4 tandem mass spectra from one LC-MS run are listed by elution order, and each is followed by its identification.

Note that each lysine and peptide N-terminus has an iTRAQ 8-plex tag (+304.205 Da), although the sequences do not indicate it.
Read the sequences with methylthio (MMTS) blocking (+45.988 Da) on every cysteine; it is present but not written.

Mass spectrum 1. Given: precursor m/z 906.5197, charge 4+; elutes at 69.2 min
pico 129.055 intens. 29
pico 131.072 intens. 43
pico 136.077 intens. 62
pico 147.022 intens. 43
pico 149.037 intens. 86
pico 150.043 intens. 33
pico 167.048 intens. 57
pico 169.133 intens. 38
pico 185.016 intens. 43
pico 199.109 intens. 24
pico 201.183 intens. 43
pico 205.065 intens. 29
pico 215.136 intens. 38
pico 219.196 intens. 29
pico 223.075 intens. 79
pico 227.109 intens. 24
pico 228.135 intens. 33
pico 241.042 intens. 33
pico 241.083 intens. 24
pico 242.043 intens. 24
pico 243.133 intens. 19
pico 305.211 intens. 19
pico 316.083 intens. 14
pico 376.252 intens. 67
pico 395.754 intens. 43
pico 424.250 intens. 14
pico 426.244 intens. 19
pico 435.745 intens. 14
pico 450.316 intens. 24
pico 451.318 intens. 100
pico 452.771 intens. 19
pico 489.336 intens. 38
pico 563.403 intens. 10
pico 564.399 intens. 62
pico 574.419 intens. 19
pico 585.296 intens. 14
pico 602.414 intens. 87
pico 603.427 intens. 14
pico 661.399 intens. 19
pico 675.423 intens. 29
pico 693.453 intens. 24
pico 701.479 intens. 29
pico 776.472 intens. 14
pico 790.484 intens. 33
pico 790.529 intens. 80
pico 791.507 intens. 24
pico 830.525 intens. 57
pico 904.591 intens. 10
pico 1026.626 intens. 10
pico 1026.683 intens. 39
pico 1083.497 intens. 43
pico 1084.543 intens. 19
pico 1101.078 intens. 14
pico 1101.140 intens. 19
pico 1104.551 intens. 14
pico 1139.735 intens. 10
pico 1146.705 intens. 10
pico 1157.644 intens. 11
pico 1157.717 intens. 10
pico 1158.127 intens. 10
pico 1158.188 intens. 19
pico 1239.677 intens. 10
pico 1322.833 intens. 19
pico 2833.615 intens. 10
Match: ALLVEPVINSYLLAERDLYLENPEIK
How sure: 90%
Not ruled out: n/a
Chemical formula: C153[13C]14H272N38[15N]2O48
Backbone bonds with an ion: 12 of 25
From protein: Protein-glutamine gamma-glutamyltransferase 2 (TGM2, P21980)
Organism: Homo sapiens
Peaks accounted for:
pico 129.055 intens. 29 (unknown)
pico 131.072 intens. 43 (unknown)
pico 136.077 intens. 62 (Imm-Y)
pico 147.022 intens. 43 (unknown)
pico 149.037 intens. 86 (unknown)
pico 150.043 intens. 33 (unknown)
pico 167.048 intens. 57 (unknown)
pico 169.133 intens. 38 (unknown)
pico 185.016 intens. 43 (unknown)
pico 199.109 intens. 24 (unknown)
pico 201.183 intens. 43 (unknown)
pico 205.065 intens. 29 (unknown)
pico 215.136 intens. 38 (unknown)
pico 219.196 intens. 29 (unknown)
pico 223.075 intens. 79 (unknown)
pico 227.109 intens. 24 (unknown)
pico 228.135 intens. 33 (unknown)
pico 241.042 intens. 33 (unknown)
pico 241.083 intens. 24 (unknown)
pico 242.043 intens. 24 (unknown)
pico 243.133 intens. 19 (unknown)
pico 305.211 intens. 19 (tag ion)
pico 316.083 intens. 14 (unknown)
pico 376.252 intens. 67 (b1)
pico 395.754 intens. 43 (y4 2+)
pico 424.250 intens. 14 (unknown)
pico 426.244 intens. 19 (unknown)
pico 435.745 intens. 14 (unknown)
pico 450.316 intens. 24 (unknown)
pico 451.318 intens. 100 (y1)
pico 452.771 intens. 19 (y5 2+)
pico 489.336 intens. 38 (b2)
pico 563.403 intens. 10 (unknown)
pico 564.399 intens. 62 (y2)
pico 574.419 intens. 19 (a3)
pico 585.296 intens. 14 (unknown)
pico 602.414 intens. 87 (b3)
pico 603.427 intens. 14 (unknown)
pico 661.399 intens. 19 (unknown)
pico 675.423 intens. 29 (y3-H2O)
pico 693.453 intens. 24 (y3)
pico 701.479 intens. 29 (b4)
pico 776.472 intens. 14 (unknown)
pico 790.484 intens. 33 (y4)
pico 790.529 intens. 80 (unknown)
pico 791.507 intens. 24 (unknown)
pico 830.525 intens. 57 (b5)
pico 904.591 intens. 10 (unknown)
pico 1026.626 intens. 10 (unknown)
pico 1026.683 intens. 39 (unknown)
pico 1083.497 intens. 43 (unknown)
pico 1084.543 intens. 19 (unknown)
pico 1101.078 intens. 14 (unknown)
pico 1101.140 intens. 19 (b17 2+)
pico 1104.551 intens. 14 (unknown)
pico 1139.735 intens. 10 (b8)
pico 1146.705 intens. 10 (unknown)
pico 1157.644 intens. 11 (unknown)
pico 1157.717 intens. 10 (unknown)
pico 1158.127 intens. 10 (unknown)
pico 1158.188 intens. 19 (unknown)
pico 1239.677 intens. 10 (unknown)
pico 1322.833 intens. 19 (unknown)
pico 2833.615 intens. 10 (b22)

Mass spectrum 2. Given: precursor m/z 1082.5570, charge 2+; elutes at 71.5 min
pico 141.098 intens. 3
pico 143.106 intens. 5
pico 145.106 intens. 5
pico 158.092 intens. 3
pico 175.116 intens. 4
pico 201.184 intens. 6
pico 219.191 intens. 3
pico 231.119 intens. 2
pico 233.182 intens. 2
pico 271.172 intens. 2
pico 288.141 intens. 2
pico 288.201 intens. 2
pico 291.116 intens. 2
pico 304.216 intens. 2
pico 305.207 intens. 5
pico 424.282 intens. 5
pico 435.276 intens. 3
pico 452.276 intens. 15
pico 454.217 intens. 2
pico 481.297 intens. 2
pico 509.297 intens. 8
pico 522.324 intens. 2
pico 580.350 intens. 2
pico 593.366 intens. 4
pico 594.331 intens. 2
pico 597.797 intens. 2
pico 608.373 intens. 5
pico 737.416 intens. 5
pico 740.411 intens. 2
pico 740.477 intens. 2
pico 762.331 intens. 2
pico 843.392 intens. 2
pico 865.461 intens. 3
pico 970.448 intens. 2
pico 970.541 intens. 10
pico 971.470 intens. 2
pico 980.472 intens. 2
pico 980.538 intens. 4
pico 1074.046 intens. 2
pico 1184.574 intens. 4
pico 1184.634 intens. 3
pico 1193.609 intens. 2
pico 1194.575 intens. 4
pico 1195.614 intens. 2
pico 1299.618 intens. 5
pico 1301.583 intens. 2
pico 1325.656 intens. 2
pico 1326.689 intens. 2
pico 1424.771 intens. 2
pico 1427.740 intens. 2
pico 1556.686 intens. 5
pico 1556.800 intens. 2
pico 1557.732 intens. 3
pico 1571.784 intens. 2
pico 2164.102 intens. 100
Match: FGVEQDVDMVFASFIR
How sure: 99%
Not ruled out: n/a
Chemical formula: C92[13C]7H150N23[15N]O28S
Backbone bonds with an ion: 13 of 15
From protein: Pyruvate kinase PKM (PKM, P14618)
Organism: Homo sapiens
Peaks accounted for:
pico 141.098 intens. 3 (unknown)
pico 143.106 intens. 5 (unknown)
pico 145.106 intens. 5 (unknown)
pico 158.092 intens. 3 (y1-NH3)
pico 175.116 intens. 4 (y1)
pico 201.184 intens. 6 (unknown)
pico 219.191 intens. 3 (unknown)
pico 231.119 intens. 2 (unknown)
pico 233.182 intens. 2 (unknown)
pico 271.172 intens. 2 (y2-NH3)
pico 288.141 intens. 2 (unknown)
pico 288.201 intens. 2 (y2)
pico 291.116 intens. 2 (unknown)
pico 304.216 intens. 2 (unknown)
pico 305.207 intens. 5 (unknown)
pico 424.282 intens. 5 (a1)
pico 435.276 intens. 3 (y3)
pico 452.276 intens. 15 (b1)
pico 454.217 intens. 2 (unknown)
pico 481.297 intens. 2 (unknown)
pico 509.297 intens. 8 (b2)
pico 522.324 intens. 2 (unknown)
pico 580.350 intens. 2 (unknown)
pico 593.366 intens. 4 (unknown)
pico 594.331 intens. 2 (unknown)
pico 597.797 intens. 2 (unknown)
pico 608.373 intens. 5 (b3)
pico 737.416 intens. 5 (b4)
pico 740.411 intens. 2 (y6)
pico 740.477 intens. 2 (unknown)
pico 762.331 intens. 2 (unknown)
pico 843.392 intens. 2 (unknown)
pico 865.461 intens. 3 (b5)
pico 970.448 intens. 2 (unknown)
pico 970.541 intens. 10 (unknown)
pico 971.470 intens. 2 (unknown)
pico 980.472 intens. 2 (unknown)
pico 980.538 intens. 4 (unknown)
pico 1074.046 intens. 2 (prec-NH3 2+)
pico 1184.574 intens. 4 (unknown)
pico 1184.634 intens. 3 (y10)
pico 1193.609 intens. 2 (unknown)
pico 1194.575 intens. 4 (b8)
pico 1195.614 intens. 2 (unknown)
pico 1299.618 intens. 5 (y11)
pico 1301.583 intens. 2 (unknown)
pico 1325.656 intens. 2 (b9)
pico 1326.689 intens. 2 (unknown)
pico 1424.771 intens. 2 (unknown)
pico 1427.740 intens. 2 (unknown)
pico 1556.686 intens. 5 (unknown)
pico 1556.800 intens. 2 (unknown)
pico 1557.732 intens. 3 (unknown)
pico 1571.784 intens. 2 (b11)
pico 2164.102 intens. 100 (prec)

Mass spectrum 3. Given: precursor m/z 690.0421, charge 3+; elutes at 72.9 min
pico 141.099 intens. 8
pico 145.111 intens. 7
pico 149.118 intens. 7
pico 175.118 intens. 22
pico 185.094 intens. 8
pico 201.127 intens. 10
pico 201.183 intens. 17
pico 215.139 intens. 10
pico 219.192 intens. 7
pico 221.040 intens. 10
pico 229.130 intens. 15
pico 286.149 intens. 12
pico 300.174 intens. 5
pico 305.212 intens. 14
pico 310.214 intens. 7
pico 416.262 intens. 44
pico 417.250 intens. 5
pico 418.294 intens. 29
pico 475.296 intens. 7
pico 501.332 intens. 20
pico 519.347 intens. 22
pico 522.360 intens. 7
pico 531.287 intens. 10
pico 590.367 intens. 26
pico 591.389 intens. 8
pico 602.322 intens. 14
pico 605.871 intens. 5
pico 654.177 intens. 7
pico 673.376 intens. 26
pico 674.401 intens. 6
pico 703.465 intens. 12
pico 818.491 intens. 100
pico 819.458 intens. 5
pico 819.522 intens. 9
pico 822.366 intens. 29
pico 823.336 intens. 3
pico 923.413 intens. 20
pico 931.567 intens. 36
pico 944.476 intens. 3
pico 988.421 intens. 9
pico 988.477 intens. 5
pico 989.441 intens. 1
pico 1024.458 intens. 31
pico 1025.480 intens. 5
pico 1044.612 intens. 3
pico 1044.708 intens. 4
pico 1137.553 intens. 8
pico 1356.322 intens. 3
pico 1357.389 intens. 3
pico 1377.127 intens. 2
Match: LTAIDILTTCAADIQR
How sure: 99%
Not ruled out: n/a
Chemical formula: C81[13C]7H154N23[15N]O28S2
Backbone bonds with an ion: 13 of 15
From protein: U5 small nuclear ribonucleoprotein 200 kDa helicase (SNRNP200, O75643)
Organism: Homo sapiens
Peaks accounted for:
pico 141.099 intens. 8 (unknown)
pico 145.111 intens. 7 (unknown)
pico 149.118 intens. 7 (unknown)
pico 175.118 intens. 22 (y1)
pico 185.094 intens. 8 (unknown)
pico 201.127 intens. 10 (unknown)
pico 201.183 intens. 17 (unknown)
pico 215.139 intens. 10 (internal-LT)
pico 219.192 intens. 7 (unknown)
pico 221.040 intens. 10 (internal-CA)
pico 229.130 intens. 15 (unknown)
pico 286.149 intens. 12 (y2-NH3)
pico 300.174 intens. 5 (unknown)
pico 305.212 intens. 14 (tag ion)
pico 310.214 intens. 7 (unknown)
pico 416.262 intens. 44 (y3)
pico 417.250 intens. 5 (unknown)
pico 418.294 intens. 29 (b1)
pico 475.296 intens. 7 (unknown)
pico 501.332 intens. 20 (b2-H2O)
pico 519.347 intens. 22 (b2)
pico 522.360 intens. 7 (unknown)
pico 531.287 intens. 10 (y4)
pico 590.367 intens. 26 (unknown)
pico 591.389 intens. 8 (unknown)
pico 602.322 intens. 14 (y5)
pico 605.871 intens. 5 (unknown)
pico 654.177 intens. 7 (unknown)
pico 673.376 intens. 26 (y6)
pico 674.401 intens. 6 (unknown)
pico 703.465 intens. 12 (b4)
pico 818.491 intens. 100 (b5)
pico 819.458 intens. 5 (unknown)
pico 819.522 intens. 9 (unknown)
pico 822.366 intens. 29 (y7)
pico 823.336 intens. 3 (unknown)
pico 923.413 intens. 20 (y8)
pico 931.567 intens. 36 (b6)
pico 944.476 intens. 3 (unknown)
pico 988.421 intens. 9 (unknown)
pico 988.477 intens. 5 (unknown)
pico 989.441 intens. 1 (unknown)
pico 1024.458 intens. 31 (y9)
pico 1025.480 intens. 5 (unknown)
pico 1044.612 intens. 3 (unknown)
pico 1044.708 intens. 4 (unknown)
pico 1137.553 intens. 8 (y10)
pico 1356.322 intens. 3 (unknown)
pico 1357.389 intens. 3 (unknown)
pico 1377.127 intens. 2 (unknown)

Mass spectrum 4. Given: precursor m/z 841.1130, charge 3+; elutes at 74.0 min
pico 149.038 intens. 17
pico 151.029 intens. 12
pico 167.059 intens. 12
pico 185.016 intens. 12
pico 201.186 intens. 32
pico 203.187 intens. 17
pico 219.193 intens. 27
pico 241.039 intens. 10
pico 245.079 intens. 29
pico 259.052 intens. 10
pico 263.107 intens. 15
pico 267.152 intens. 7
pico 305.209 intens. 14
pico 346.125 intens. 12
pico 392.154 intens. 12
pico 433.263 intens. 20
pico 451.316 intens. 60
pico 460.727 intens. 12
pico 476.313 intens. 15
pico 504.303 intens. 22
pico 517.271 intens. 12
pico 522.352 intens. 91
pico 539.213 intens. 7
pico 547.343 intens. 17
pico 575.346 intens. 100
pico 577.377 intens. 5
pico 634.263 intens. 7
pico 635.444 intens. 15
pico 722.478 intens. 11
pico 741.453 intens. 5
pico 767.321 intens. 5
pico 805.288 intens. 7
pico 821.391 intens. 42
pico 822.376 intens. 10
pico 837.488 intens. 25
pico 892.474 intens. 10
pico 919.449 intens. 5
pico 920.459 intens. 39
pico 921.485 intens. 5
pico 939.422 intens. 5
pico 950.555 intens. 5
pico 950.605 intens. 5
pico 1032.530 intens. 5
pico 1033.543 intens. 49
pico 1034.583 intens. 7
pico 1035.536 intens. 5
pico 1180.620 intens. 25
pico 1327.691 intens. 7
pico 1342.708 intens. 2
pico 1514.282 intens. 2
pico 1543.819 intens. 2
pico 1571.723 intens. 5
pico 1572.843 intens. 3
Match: QAAPCVLFFDELDSIAK
How sure: 99%
Not ruled out: n/a
Chemical formula: C100[13C]14H181N25[15N]2O32S2
Backbone bonds with an ion: 14 of 16
From protein: Transitional endoplasmic reticulum ATPase (VCP, P55072)
Organism: Homo sapiens
Peaks accounted for:
pico 149.038 intens. 17 (unknown)
pico 151.029 intens. 12 (unknown)
pico 167.059 intens. 12 (unknown)
pico 185.016 intens. 12 (unknown)
pico 201.186 intens. 32 (unknown)
pico 203.187 intens. 17 (unknown)
pico 219.193 intens. 27 (unknown)
pico 241.039 intens. 10 (unknown)
pico 245.079 intens. 29 (unknown)
pico 259.052 intens. 10 (unknown)
pico 263.107 intens. 15 (unknown)
pico 267.152 intens. 7 (unknown)
pico 305.209 intens. 14 (tag ion)
pico 346.125 intens. 12 (internal-PCV)
pico 392.154 intens. 12 (unknown)
pico 433.263 intens. 20 (b1)
pico 451.316 intens. 60 (y1)
pico 460.727 intens. 12 (unknown)
pico 476.313 intens. 15 (a2)
pico 504.303 intens. 22 (b2)
pico 517.271 intens. 12 (unknown)
pico 522.352 intens. 91 (y2)
pico 539.213 intens. 7 (internal-FFDE)
pico 547.343 intens. 17 (a3)
pico 575.346 intens. 100 (b3)
pico 577.377 intens. 5 (unknown)
pico 634.263 intens. 7 (unknown)
pico 635.444 intens. 15 (y3)
pico 722.478 intens. 11 (y4)
pico 741.453 intens. 5 (unknown)
pico 767.321 intens. 5 (unknown)
pico 805.288 intens. 7 (unknown)
pico 821.391 intens. 42 (b5)
pico 822.376 intens. 10 (unknown)
pico 837.488 intens. 25 (y5)
pico 892.474 intens. 10 (unknown)
pico 919.449 intens. 5 (unknown)
pico 920.459 intens. 39 (b6)
pico 921.485 intens. 5 (unknown)
pico 939.422 intens. 5 (unknown)
pico 950.555 intens. 5 (unknown)
pico 950.605 intens. 5 (unknown)
pico 1032.530 intens. 5 (unknown)
pico 1033.543 intens. 49 (b7)
pico 1034.583 intens. 7 (unknown)
pico 1035.536 intens. 5 (unknown)
pico 1180.620 intens. 25 (b8)
pico 1327.691 intens. 7 (b9)
pico 1342.708 intens. 2 (unknown)
pico 1514.282 intens. 2 (unknown)
pico 1543.819 intens. 2 (unknown)
pico 1571.723 intens. 5 (b11)
pico 1572.843 intens. 3 (unknown)

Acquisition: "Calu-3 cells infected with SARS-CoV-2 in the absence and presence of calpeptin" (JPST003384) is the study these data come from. Sample: Homo sapiens. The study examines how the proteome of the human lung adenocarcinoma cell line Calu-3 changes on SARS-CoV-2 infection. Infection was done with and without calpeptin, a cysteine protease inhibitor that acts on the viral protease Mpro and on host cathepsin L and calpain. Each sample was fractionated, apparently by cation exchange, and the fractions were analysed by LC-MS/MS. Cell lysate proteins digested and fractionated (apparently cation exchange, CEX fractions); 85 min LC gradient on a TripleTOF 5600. Sample conditions: strain: Calu-3; material: cells. Digestion of the proteins employed trypsin. Instrument of acquisition: TripleTOF 5600.